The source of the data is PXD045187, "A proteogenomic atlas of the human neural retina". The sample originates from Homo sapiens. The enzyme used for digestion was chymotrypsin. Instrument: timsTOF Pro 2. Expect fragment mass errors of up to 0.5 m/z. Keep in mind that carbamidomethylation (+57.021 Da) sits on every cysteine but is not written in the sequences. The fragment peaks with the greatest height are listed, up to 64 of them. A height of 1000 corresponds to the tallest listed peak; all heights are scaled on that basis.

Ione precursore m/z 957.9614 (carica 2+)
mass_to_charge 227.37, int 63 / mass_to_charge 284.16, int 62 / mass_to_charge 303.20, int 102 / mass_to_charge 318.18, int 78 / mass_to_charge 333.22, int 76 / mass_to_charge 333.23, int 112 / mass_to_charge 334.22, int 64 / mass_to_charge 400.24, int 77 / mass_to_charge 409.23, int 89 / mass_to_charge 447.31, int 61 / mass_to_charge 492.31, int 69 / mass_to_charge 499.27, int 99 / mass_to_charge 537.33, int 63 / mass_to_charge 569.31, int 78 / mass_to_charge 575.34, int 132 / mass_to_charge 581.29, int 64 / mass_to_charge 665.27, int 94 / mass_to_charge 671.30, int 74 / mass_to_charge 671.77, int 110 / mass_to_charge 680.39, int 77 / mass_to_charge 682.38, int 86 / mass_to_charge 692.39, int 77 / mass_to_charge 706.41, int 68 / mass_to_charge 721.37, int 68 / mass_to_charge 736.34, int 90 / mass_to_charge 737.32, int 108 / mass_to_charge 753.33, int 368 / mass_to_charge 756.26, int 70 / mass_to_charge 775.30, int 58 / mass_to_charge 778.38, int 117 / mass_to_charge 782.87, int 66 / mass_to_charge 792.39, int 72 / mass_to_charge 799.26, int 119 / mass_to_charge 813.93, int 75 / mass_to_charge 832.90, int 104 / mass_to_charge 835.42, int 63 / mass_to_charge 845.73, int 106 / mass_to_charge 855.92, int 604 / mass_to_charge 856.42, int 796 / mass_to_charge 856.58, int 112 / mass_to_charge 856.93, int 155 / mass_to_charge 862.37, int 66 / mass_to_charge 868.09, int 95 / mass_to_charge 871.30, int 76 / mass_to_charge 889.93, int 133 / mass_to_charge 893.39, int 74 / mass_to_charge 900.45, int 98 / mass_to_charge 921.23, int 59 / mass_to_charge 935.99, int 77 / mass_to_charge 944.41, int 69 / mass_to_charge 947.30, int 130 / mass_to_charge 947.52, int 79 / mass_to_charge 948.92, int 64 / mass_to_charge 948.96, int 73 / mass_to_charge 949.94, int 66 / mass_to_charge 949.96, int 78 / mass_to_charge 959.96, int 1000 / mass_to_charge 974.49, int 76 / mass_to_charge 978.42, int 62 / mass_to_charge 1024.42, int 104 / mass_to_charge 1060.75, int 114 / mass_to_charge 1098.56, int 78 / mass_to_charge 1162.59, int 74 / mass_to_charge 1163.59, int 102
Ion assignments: 333.23 -> y2; 575.34 -> y4; 978.42 -> y8; 1162.59 -> y10; 832.90 -> y15++; 889.93 -> y16++; 581.29 -> b5; 753.33 -> b7; 1024.42 -> b10; 855.92 -> b16++; 736.34 -> b7-NH3; 948.96 -> parent-H2O++
Candidates: {"HLNESGDPSSKSTEIKW": "99%"}
Formula: C82H127N23O30 | Mass error: -1.9 ppm | Intensity explained: 24% | Bonds covered: 9 of 16 | Protein: Protein SET (SET, Q01105) | Species: Homo sapiens | Measured neutral mass: 1913.908 Da